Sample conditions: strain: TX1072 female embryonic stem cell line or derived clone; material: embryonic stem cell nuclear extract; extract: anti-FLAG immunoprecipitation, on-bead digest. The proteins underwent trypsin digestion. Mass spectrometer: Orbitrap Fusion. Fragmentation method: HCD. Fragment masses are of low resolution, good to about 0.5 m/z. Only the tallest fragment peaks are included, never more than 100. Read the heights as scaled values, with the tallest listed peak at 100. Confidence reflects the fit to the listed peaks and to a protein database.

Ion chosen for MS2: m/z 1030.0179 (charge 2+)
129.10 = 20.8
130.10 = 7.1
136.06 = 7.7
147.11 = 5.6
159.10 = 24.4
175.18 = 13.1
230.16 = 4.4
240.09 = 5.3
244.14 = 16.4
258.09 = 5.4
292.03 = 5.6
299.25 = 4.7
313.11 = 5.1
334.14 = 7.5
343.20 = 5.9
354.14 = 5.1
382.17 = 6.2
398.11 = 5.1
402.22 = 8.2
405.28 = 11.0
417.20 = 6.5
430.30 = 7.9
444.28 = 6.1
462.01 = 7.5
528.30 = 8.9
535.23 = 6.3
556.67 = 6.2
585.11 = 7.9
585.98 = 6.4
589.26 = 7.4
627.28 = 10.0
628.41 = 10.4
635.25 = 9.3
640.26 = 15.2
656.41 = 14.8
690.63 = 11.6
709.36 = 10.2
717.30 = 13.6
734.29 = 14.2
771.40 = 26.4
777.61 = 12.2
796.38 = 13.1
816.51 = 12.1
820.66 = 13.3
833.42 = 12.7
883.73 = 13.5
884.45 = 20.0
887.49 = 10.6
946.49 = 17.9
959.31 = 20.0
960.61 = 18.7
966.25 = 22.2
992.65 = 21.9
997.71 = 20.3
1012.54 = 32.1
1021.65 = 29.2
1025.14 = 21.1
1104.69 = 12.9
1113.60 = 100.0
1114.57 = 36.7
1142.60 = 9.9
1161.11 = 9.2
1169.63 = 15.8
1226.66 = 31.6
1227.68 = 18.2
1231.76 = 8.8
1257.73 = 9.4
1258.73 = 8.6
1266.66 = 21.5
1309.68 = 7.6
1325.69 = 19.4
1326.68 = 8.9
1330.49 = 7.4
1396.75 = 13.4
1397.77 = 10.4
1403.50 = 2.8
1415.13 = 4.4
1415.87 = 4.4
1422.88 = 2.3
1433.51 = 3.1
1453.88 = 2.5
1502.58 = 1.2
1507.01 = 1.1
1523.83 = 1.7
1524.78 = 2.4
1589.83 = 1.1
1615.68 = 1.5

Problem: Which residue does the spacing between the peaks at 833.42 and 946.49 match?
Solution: The separation is 113.07, consistent with leucine or isoleucine (L/I) at residue mass 113.08.

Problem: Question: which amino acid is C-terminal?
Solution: Residue: arginine (R).

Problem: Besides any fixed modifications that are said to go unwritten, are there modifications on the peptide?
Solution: Nope.

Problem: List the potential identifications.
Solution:
1) VGTNYQAVIPECKPESPAR	very high, 99%

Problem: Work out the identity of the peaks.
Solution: 129.10 [a2], 136.06 [Imm-Y], 175.18 [y1], 230.16 [a3], 240.09 [b3-18], 258.09 [b3], 343.20 [y3], 354.14 [b4-18], 430.30 [y4], 535.23 [b5], 635.25 [a6], 656.41 [y6], 717.30 [b7-17], 734.29 [b7], 816.51 [b8-17], 833.42 [b8], 887.49 [y8], 946.49 [b9], 1113.60 [y10], 1114.57 [y10 13C], 1226.66 [y11], 1227.68 [y11 13C], 1325.69 [y12], 1326.68 [y12 13C], 1396.75 [y13], 1397.77 [y13 13C], 1524.78 [y14]

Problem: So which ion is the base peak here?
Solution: m/z 1113.60 represents y10, namely the last 10 residues (PECKPESPAR), charge 1+.

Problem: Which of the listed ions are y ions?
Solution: y1, y3, y4, y6, y8, y10, y11, y12, y13 and y14.